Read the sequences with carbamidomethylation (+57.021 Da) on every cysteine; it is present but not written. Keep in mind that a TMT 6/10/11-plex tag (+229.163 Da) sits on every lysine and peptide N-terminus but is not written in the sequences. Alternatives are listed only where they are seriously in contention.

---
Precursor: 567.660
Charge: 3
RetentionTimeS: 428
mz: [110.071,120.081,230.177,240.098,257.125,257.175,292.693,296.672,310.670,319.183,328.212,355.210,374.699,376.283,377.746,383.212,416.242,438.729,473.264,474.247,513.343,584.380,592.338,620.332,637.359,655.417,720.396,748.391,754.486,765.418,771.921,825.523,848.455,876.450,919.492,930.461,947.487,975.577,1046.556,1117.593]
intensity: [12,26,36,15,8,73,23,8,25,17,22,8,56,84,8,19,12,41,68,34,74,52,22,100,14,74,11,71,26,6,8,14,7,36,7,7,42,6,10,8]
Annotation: y1 = 376.283 | y2 = 513.343 | y2++ = 257.175 | y3 = 584.380 | y3++ = 292.693 | y4 = 655.417 | y4++ = 328.212 | y5 = 754.486 | y5++ = 377.746 | y6 = 825.523 | b2 = 416.242 | b3 = 473.264 | b4 = 620.332 | b5 = 748.391 | b6 = 876.450 | b7 = 947.487 | b8 = 1046.556 | b9 = 1117.593 | b7-NH3 = 930.461 | a4 = 592.338 | a5 = 720.396 | a6 = 848.455 | a7 = 919.492 | internal QQ = 257.125 | imm H = 110.071 | imm F = 120.081
Interpretation: GEGFQQAVAAHK
Conf.: almost certain
PTMs: only the fixed ones; Theoretical neutral mass: 1699.9411 Da; Intensity explained: 75%; Bonds covered: 10 of 11; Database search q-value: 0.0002; Source protein: Ribose import binding protein RbsB (rbsB, P02925); Residues: 167-178

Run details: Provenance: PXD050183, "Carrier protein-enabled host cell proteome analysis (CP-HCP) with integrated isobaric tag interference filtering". In terms of species, the sample is from Escherichia coli. Experimental condition: strain: DH5-alpha; material: cell lysate digest; medium: LB broth. The protein sample was treated with trypsin for digestion. The instrument was Orbitrap Fusion, and the fragmentation method was HCD.